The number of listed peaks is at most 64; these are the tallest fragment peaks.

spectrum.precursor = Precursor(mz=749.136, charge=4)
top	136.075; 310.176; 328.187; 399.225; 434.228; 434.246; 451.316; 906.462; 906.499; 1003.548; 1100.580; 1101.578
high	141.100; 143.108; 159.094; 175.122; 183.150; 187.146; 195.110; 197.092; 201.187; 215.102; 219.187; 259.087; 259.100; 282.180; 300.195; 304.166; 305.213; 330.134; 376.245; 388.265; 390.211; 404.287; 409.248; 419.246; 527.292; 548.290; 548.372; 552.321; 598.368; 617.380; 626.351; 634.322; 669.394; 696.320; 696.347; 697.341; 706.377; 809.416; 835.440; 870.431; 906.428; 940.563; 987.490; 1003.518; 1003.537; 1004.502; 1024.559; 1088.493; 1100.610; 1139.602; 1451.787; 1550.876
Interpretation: [+42.0106]-ATIAVQEIRPPTLSATSDPPPIFDGTTR
Assignment confidence: strong, 90%
Alternatives: none close
Calculated monoisotopic mass: 2992.5506 Da; Matched intensity: 35%; Backbone bonds with an ion: 12 of 27; Protein's organism: Arachis hypogaea; Observed mass: 2992.515 Da; Order taken from the database: A1-T2, V5-Q6, E7-R9, P10-D18, F23-D24, G25-T27
Ion assignments:
  175.122 y1
  434.228 y4
  696.320 y6
  809.416 y7
  906.462 y8
  1003.518 y9
  1100.580 y10
  215.102 b2
  328.187 b3
  399.225 b4
  626.351 b6
  1024.559 b9
  197.092 b2-H2O
  310.176 b3-H2O
  552.321 b10-H2O++
  300.195 a3
  527.292 internal QEIR
  1101.578 y10 iso1

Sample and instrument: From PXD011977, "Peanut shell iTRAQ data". The sample comes from Arachis hypogaea. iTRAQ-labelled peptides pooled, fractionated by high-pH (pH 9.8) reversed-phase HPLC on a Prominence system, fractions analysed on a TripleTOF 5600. Sample details: run type: fraction series; material: shell; extract: high-pH reversed-phase peptide fraction; itraq channels: mixed treatment conditions. Peptides were produced with trypsin as the protease. The instrument used was TripleTOF 5600.